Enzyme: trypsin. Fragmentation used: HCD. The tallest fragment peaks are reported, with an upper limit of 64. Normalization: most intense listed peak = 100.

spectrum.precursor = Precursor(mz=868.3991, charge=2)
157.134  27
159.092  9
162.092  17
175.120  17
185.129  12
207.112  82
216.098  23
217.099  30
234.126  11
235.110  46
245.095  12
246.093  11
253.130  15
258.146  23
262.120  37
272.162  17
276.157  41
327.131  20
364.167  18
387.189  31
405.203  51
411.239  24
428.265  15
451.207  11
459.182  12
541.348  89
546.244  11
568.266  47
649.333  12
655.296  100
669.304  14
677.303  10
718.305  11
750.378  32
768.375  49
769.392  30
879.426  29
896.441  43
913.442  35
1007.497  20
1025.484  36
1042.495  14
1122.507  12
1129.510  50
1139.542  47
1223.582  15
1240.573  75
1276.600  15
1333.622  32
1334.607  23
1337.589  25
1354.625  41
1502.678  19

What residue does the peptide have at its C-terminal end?
K (lysine).

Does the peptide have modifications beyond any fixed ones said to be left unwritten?
No reportable modification.

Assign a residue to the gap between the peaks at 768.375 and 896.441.
With a residue mass of 128.059, glutamine (Q) matches the gap of 128.066.

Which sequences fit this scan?
FSFNTNEQLSYEEK
Confidence in the match: very strong, 99%

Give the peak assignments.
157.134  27 unknown
159.092  9 unknown
162.092  17 unknown
175.120  17 unknown
185.129  12 unknown
207.112  82 a(2)+
216.098  23 int(NT)
217.099  30 b(2)-H2O+
234.126  11 int(FN-CO)
235.110  46 b(2)+
245.095  12 unknown
246.093  11 unknown
253.130  15 unknown
258.146  23 y(2)-H2O+
262.120  37 int(FN)
272.162  17 unknown
276.157  41 y(2)+
327.131  20 unknown
364.167  18 b(3)-H2O+
387.189  31 y(3)-H2O+
405.203  51 y(3)+
411.239  24 unknown
428.265  15 unknown
451.207  11 unknown
459.182  12 unknown
541.348  89 unknown
546.244  11 unknown
568.266  47 y(4)+
649.333  12 unknown
655.296  100 y(5)+
669.304  14 y(11)-NH3++
677.303  10 unknown
718.305  11 unknown
750.378  32 y(6)-H2O+
768.375  49 y(6)+
769.392  30 unknown
879.426  29 y(7)-NH3+
896.441  43 y(7)+
913.442  35 unknown
1007.497  20 unknown
1025.484  36 y(8)+
1042.495  14 unknown
1122.507  12 y(9)-NH3+
1129.510  50 unknown
1139.542  47 y(9)+
1223.582  15 unknown
1240.573  75 y(10)+
1276.600  15 unknown
1333.622  32 unknown
1334.607  23 unknown
1337.589  25 y(11)-NH3+
1354.625  41 y(11)+
1502.678  19 unknown

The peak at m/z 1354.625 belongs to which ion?
The peak at m/z 1354.625 comes from y(11)+, that is, the last 11 residues (NTNEQLSYEEK), charge 1+.

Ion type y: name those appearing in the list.
y2, y3, y4, y5, y6, y7, y8, y9, y10 and y11.